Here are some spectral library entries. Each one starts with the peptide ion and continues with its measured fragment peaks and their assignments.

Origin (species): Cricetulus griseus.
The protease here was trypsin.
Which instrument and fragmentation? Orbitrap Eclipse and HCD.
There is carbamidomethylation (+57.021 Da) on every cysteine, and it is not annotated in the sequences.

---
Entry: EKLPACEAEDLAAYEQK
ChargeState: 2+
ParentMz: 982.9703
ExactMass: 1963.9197
peaks:
  371.230: 100  # b3
  1594.703: 97  # y14
  798.358: 63  # y14 2+ iso1
  240.134: 58  # b2-H2O
  919.439: 55
  797.857: 50  # y14 2+
  258.145: 48  # b2
  854.901: 30  # y15 2+ iso1
  353.219: 29  # b3-H2O
  638.315: 29  # y5
  974.464: 28  # parent-NH3 2+
  854.399: 23  # y15 2+
  567.279: 23  # y4
  709.352: 20  # y6
  973.963: 20  # parent-H2O 2+
  275.172: 19  # y2
  822.436: 19  # y7
  386.204: 18  # y3-H2O
  270.181: 17
  1137.541: 17  # y10
  1426.612: 16  # y12
  1066.506: 16  # y9
  1266.585: 14  # y11
  937.463: 14  # y8
  404.215: 13  # y3
  957.398: 13
  1498.655: 13  # y13 iso1
  1028.439: 13
  181.628: 12
  773.278: 12
  789.344: 12  # y14-NH3 2+
  862.902: 11
  458.171: 11  # int PACE
  329.128: 10  # int PAC
  1497.651: 10  # y13
  335.208: 10
  257.161: 10  # y2-H2O
  1708.794: 9  # y15 iso1
  529.209: 9  # int PACEA
  175.119: 9
  658.251: 8  # int PACEAE
  886.363: 8
  222.124: 8
  1191.497: 7
  1254.565: 7
  1399.659: 7  # b13 iso1
  169.097: 6  # int PA
  361.119: 6  # int ACE
  1143.501: 6  # b10
  1398.652: 6  # b13
  1707.792: 6  # y15
  290.081: 5  # int CE
  1691.766: 5  # b15 iso1
  1320.548: 5
  918.446: 5  # y16 2+
  521.309: 5  # b5-H2O
  966.475: 5
  539.320: 4  # b5
  1690.765: 4  # b15
  1577.692: 4  # y14-NH3
  197.165: 4
  204.087: 4
  1448.594: 4
  258.109: 4  # int EQ
Posterior probability: 0.99